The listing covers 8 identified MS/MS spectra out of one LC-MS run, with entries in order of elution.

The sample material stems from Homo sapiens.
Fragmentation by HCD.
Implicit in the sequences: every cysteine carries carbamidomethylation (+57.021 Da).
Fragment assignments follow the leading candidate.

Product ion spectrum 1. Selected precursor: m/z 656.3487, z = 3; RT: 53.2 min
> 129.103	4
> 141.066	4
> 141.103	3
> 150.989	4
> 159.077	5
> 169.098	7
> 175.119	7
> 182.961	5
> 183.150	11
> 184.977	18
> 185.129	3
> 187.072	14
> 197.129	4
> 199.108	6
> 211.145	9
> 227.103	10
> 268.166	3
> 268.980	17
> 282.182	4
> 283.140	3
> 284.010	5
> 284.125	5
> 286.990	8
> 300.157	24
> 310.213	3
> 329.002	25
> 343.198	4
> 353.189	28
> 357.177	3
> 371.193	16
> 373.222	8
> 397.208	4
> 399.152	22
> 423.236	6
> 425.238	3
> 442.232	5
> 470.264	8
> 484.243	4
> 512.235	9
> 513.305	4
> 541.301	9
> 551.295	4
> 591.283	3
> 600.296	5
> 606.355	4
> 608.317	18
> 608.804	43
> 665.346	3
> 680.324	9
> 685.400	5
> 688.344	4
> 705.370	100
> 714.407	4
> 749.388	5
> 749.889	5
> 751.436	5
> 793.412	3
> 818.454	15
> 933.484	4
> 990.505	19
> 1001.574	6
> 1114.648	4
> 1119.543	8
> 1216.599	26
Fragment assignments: 175.119 y1 +R, 423.236 y3 +FT, 551.295 y4 +Q, 608.317 y5 +G, 705.370 y6 +P, 353.189 y6 2+, 818.454 y7 +L, 933.484 y8 +D, 990.505 y9 +G, 1119.543 y10 +E, 1216.599 y11 +P, 608.804 y11 2+, 665.346 y12 2+ +L, 749.388 y14 2+ +AP, 187.072 b2 +GE, 300.157 b3 +L, 371.193 b4 +A, 470.264 b5 +V, 541.301 b6 +A, 751.436 b8 +PL, 688.344 y6-NH3, 159.077 a2, 343.198 a4, 513.305 a6, 141.103 AP-CO internal, 169.098 AP internal, 183.150 PL-CO internal, 185.129 LA internal, 199.108 PE-CO internal, 211.145 PL internal, 227.103 PE internal, 268.166 VAP internal, 282.182 APL internal, 283.140 PGQ internal, 284.125 PEG internal, 397.208 LPEG internal, 399.152 PEGD internal, 512.235 PEGDL internal, 749.889 y14 2+ isotope
Sequence: GELAVAPLPEGDLPGQFTR, 99%
Theoretical neutral mass: 1966.0160 Da
Protein's organism: Homo sapiens

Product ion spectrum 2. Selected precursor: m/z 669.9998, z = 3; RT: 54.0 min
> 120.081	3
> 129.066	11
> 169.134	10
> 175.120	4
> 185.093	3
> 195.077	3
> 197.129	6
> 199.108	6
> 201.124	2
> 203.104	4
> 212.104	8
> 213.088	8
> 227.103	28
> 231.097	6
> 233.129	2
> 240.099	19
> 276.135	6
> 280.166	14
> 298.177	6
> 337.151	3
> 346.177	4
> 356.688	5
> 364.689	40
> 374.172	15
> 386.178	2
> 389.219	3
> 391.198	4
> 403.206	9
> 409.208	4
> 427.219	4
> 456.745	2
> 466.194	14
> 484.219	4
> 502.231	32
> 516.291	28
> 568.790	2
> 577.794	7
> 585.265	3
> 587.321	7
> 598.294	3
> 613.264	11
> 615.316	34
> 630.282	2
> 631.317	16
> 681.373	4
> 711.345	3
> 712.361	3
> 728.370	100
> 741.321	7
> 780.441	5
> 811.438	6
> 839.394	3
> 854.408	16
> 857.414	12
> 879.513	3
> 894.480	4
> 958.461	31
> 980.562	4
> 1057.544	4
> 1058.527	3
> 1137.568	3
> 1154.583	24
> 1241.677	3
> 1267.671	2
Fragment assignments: 175.120 y1 +R, 403.206 y3 +NN, 516.291 y4 +I, 631.317 y5 +D, 728.370 y6 +P, 364.689 y6 2+, 857.414 y7 +E, 958.461 y8 +T, 1154.583 y10 +PV, 577.794 y10 2+, 1267.671 y11 +L, 240.099 b2 +(-17.03)-QQ, 337.151 b3 +P, 466.194 b4 +E, 613.264 b5 +F, 741.321 b6 +Q, 854.408 b7 +L, 386.178 y3-NH3, 711.345 y6-NH3, 568.790 y10-H2O 2+, 212.104 a2, 585.265 a5, 169.134 PV-CO internal, 185.093 PD-CO internal, 197.129 PV internal, 199.108 PE-CO internal, 201.124 VT internal, 203.104 TE-CO internal, 213.088 PD internal, 227.103 PE internal, 231.097 TE internal, 276.135 FQ internal, 280.166 PVT-H2O internal, 298.177 PVT internal, 374.172 PEF internal, 389.219 FQL internal, 427.219 PVTE internal, 502.231 QPEF internal, 615.316 PEFQL internal, 120.081 imm. F
Sequence: (-17.03)-QQPEFQLPVTEPDINNR, 99%
Theoretical neutral mass: 2006.9698 Da
Protein's organism: Homo sapiens

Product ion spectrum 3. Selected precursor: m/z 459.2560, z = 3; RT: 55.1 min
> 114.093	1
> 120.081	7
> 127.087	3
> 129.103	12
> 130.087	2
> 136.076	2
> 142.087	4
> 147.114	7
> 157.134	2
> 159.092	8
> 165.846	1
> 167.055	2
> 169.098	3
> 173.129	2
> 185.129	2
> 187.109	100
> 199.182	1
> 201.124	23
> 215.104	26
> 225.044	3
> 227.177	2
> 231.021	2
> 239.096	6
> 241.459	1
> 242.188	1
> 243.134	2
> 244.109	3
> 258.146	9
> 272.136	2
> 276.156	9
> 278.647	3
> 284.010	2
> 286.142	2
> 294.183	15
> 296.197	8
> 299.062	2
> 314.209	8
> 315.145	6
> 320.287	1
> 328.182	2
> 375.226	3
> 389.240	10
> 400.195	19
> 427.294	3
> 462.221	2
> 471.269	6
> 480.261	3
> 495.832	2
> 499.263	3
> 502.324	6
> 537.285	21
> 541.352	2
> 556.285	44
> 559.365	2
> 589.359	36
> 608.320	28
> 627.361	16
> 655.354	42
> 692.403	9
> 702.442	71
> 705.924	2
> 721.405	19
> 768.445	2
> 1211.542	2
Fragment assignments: 147.114 y1 +K, 294.183 y2 +F, 480.261 y3 +W, 537.285 y4 +G, 608.320 y5 +A, 721.405 y6 +L, 272.136 b2 +RD, 400.195 b3 +Q, 499.263 b4 +V, 556.285 b5 +G, 278.647 b5 2+, 655.354 b6 +V, 328.182 b6 2+, 768.445 b7 +L, 129.103 y1-H2O, 130.087 y1-NH3, 471.269 a4, 627.361 a6, 315.145 AGW internal, 120.081 imm. F, 159.092 imm. W
Sequence: RDQVGVLAGWFK, 99%
Theoretical neutral mass: 1374.7408 Da
Protein's organism: Homo sapiens

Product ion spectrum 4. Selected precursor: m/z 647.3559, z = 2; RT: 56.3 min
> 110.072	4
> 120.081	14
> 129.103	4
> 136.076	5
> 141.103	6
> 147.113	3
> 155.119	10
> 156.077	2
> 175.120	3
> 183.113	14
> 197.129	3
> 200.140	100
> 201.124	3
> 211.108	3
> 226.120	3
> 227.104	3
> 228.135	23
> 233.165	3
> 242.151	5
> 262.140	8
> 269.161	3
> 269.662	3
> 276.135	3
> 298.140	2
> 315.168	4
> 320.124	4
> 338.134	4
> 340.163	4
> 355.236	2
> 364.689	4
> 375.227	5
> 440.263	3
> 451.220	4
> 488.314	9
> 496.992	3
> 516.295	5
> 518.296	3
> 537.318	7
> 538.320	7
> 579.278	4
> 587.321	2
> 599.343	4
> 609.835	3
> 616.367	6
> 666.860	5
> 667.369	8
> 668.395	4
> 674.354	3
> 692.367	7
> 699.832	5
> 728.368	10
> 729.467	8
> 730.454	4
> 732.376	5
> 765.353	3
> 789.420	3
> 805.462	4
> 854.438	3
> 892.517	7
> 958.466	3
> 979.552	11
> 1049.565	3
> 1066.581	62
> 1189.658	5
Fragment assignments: 147.113 y1 +K, 262.140 y2 +D, 375.227 y3 +I, 488.314 y4 +L, 616.367 y5 +Q, 892.517 y7 +YL, 979.552 y8 +S, 1066.581 y9 +S, 228.135 b2 +NI, 315.168 b3 +S, 129.103 y1-H2O, 599.343 y5-NH3, 1049.565 y9-NH3, 211.108 b2-NH3, 298.140 b3-NH3, 200.140 a2, 183.113 IS-H2O internal, 201.124 IS internal, 242.151 LQ internal, 320.124 SSY-H2O internal, 338.134 SSY internal, 355.236 LQL internal, 451.220 ISSY internal, 518.296 YLQL internal, 136.076 imm. Y
Sequence: NISSYLQLIDK, 99%
Theoretical neutral mass: 1292.6976 Da
Protein's organism: Homo sapiens

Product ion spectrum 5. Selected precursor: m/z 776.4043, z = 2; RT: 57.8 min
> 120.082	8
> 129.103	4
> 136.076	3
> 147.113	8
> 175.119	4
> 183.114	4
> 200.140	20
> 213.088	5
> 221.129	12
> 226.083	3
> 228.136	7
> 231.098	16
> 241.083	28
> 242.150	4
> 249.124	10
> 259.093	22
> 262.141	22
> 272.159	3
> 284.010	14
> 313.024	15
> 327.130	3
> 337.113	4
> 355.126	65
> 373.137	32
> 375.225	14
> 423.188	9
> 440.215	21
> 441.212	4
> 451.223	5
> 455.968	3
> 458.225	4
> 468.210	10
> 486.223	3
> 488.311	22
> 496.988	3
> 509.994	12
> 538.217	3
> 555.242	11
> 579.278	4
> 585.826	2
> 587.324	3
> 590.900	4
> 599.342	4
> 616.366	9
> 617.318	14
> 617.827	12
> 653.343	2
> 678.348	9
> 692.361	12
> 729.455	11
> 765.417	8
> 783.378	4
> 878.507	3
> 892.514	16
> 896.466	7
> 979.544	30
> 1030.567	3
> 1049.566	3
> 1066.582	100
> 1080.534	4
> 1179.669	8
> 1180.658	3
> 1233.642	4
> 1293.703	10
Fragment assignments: 147.113 y1 +K, 262.141 y2 +D, 375.225 y3 +I, 488.311 y4 +L, 616.366 y5 +Q, 729.455 y6 +L, 892.514 y7 +Y, 979.544 y8 +S, 1066.582 y9 +S, 1179.669 y10 +I, 1293.703 y11 +N, 259.093 b2 +EE, 373.137 b3 +N, 486.223 b4 +I, 129.103 y1-H2O, 599.342 y5-NH3, 1049.566 y9-NH3, 241.083 b2-H2O, 355.126 b3-H2O, 468.210 b4-H2O, 555.242 b5-H2O, 231.098 a2, 458.225 a4, 200.140 NI-CO internal, 228.136 NI internal, 242.150 LQ internal, 451.223 ISSY internal, 136.076 imm. Y
Sequence: EENISSYLQLIDK, 99%
Theoretical neutral mass: 1550.7828 Da
Protein's organism: Homo sapiens

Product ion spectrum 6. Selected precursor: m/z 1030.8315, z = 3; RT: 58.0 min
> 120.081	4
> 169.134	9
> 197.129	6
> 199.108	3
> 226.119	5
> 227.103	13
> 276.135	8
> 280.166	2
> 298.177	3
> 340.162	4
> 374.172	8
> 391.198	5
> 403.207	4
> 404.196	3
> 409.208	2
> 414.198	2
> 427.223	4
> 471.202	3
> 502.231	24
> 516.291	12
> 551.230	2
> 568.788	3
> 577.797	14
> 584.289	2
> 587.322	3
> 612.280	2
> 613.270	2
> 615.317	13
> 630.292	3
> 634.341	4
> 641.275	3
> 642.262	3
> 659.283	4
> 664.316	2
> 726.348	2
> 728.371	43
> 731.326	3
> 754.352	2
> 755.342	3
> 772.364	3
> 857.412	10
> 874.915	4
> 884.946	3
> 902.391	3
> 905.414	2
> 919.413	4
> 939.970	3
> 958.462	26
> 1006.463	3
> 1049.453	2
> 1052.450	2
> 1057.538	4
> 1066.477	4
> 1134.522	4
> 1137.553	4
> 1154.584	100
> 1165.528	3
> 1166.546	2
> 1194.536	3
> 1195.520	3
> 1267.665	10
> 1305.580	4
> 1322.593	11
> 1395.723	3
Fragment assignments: 403.207 y3 +NNR, 516.291 y4 +I, 728.371 y6 +PD, 857.412 y7 +E, 958.462 y8 +T, 1057.538 y9 +V, 1154.584 y10 +P, 577.797 y10 2+, 1267.665 y11 +L, 634.341 y11 2+, 1395.723 y12 +Q, 884.946 y15 2+ +PEF, 414.198 b4, 659.283 b6 +NM, 772.364 b7 +L, 919.413 b8 +M(+15.99), 1066.477 b9 +F, 1194.536 b10 +Q, 1322.593 b11 +Q, 1137.553 y10-NH3, 568.788 y10-H2O 2+, 939.970 y16-H2O 2+, 641.275 b6-H2O, 642.262 b6-NH3, 754.352 b7-H2O, 755.342 b7-NH3, 902.391 b8-NH3, 1049.453 b9-NH3, 1305.580 b11-NH3, 169.134 PV-CO internal, 197.129 PV internal, 199.108 PE-CO internal, 226.119 PQ internal, 227.103 PE internal, 276.135 FQ internal, 280.166 PVT-H2O internal, 298.177 PVT internal, 340.162 PQN internal, 374.172 PEF internal, 404.196 FQQ internal, 427.223 PVTE internal, 471.202 PQNM internal, 502.231 QPEF internal, 551.230 M(+15.99)FQQ internal, 584.289 PQNML internal, 615.317 PEFQL internal, 731.326 PQNMLM(+15.99) internal, 120.081 imm. F
Sequence: TSPQNMLM(+15.99)FQQPEFQLPVTEPDINNR, 99%
Theoretical neutral mass: 3089.4587 Da
Protein's organism: Homo sapiens

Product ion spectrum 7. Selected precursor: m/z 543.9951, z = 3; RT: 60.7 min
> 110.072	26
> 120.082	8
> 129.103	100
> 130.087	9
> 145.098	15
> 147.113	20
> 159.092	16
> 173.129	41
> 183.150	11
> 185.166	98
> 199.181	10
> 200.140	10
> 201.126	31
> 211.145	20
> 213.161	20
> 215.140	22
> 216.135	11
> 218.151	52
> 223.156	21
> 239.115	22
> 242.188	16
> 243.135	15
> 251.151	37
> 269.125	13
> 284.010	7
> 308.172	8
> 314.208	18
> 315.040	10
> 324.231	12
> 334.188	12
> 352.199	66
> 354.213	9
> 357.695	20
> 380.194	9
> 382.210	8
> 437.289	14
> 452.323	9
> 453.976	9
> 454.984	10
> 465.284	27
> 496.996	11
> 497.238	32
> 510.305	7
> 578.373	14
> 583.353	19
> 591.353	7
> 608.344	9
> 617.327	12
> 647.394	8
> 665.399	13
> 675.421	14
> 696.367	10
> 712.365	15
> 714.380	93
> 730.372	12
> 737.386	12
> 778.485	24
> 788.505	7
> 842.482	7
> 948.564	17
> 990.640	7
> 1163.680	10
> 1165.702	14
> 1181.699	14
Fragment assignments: 147.113 y1 +K, 218.151 y2 +A, 617.327 y6, 714.380 y7 +P, 357.695 y7 2+, 842.482 y8 +K, 1165.702 y11 +PLL, 583.353 y11 2+, 215.140 b2 +LT, 352.199 b3 +H, 465.284 b4 +L, 675.421 b6 +PL, 788.505 b7 +L, 129.103 y1-H2O, 130.087 y1-NH3, 200.140 y2-H2O, 201.126 y2-NH3, 696.367 y7-H2O, 334.188 b3-H2O, 437.289 a4, 269.125 PGN internal, 324.231 LPL internal, 382.210 PGNL internal, 452.323 PLLK internal, 497.238 PGNLD internal, 110.072 imm. H
Sequence: LTHLPLLKPGNLDAK, 99%
Theoretical neutral mass: 1628.9614 Da
Protein's organism: Homo sapiens

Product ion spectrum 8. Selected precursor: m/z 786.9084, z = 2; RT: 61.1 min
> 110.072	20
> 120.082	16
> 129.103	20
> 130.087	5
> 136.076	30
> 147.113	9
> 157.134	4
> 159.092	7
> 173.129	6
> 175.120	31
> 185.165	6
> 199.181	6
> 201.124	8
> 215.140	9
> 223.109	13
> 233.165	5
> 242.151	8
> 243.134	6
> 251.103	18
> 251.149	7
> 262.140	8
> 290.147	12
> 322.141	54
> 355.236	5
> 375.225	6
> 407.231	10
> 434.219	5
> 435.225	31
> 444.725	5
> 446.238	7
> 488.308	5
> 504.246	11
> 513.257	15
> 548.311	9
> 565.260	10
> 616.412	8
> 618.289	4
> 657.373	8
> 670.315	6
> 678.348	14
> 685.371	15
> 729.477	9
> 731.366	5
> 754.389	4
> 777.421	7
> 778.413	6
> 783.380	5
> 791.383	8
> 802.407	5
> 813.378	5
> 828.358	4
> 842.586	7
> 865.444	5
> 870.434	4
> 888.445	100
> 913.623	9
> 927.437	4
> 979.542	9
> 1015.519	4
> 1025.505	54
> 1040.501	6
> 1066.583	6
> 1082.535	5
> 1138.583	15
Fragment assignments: 175.120 y1 +R, 290.147 y2 +D, 888.445 y8, 444.725 y8 2+, 1025.505 y9 +H, 513.257 y9 2+, 1138.583 y10 +I, 251.103 b2 +SY, 322.141 b3 +A, 435.225 b4 +L, 548.311 b5 +I, 685.371 b6 +H, 870.434 y8-H2O, 504.246 y9-H2O 2+, 223.109 a2, 407.231 a4, 657.373 a6, 173.129 SL-CO internal, 201.124 SL internal, 215.140 LE-CO internal, 243.134 LE internal, 251.149 IH internal, 110.072 imm. H, 136.076 imm. Y
Sequence: SYALIHPATSLEDR, 99%
Theoretical neutral mass: 1571.7944 Da
Protein's organism: Homo sapiens